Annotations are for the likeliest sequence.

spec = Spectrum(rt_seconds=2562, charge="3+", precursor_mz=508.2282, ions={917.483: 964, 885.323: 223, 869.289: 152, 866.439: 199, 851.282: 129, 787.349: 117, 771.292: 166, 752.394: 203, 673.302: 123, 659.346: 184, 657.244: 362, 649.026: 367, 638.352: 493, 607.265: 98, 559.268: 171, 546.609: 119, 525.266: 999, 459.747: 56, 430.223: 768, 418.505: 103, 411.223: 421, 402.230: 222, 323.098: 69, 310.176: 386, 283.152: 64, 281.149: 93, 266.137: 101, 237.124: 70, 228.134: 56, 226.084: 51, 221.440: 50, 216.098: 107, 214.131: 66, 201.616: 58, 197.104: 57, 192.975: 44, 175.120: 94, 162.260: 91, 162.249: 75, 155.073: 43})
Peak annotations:
y2: 310.176
y3: 411.223
y4: 525.266
y5: 638.352
y6: 752.394
y7: 866.439
b2: 214.131
b5: 657.244
b6: 771.292
b7: 885.323
b10²⁺: 607.265
b2-NH3: 197.104
b3-H3PO4: 283.152
b4-H3PO4: 430.223
b5-H3PO4: 559.268
b6-H3PO4: 673.302
b7-H3PO4: 787.349
internal NT: 216.098
internal NL: 228.134
First choice: GRS(+79.97)FENNLNTYK - confident
Mods: phosphorylation on S3
Chemical formula: C62H96N19O24P
Observed mass: 1521.663 Da
Order not fixed by the main ion series: G1-R2, S3-E5, Y11-K12

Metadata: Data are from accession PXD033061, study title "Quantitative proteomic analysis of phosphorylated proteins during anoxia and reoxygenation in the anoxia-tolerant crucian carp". Organism: Carassius carassius. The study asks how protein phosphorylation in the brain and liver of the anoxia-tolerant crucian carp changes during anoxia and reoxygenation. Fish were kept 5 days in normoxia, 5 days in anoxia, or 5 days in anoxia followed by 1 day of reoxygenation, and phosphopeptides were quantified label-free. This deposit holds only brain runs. Sample conditions: material: brain; extract: phosphopeptides (TiO2 enrichment). Enzyme: trypsin. The instrument was Q Exactive.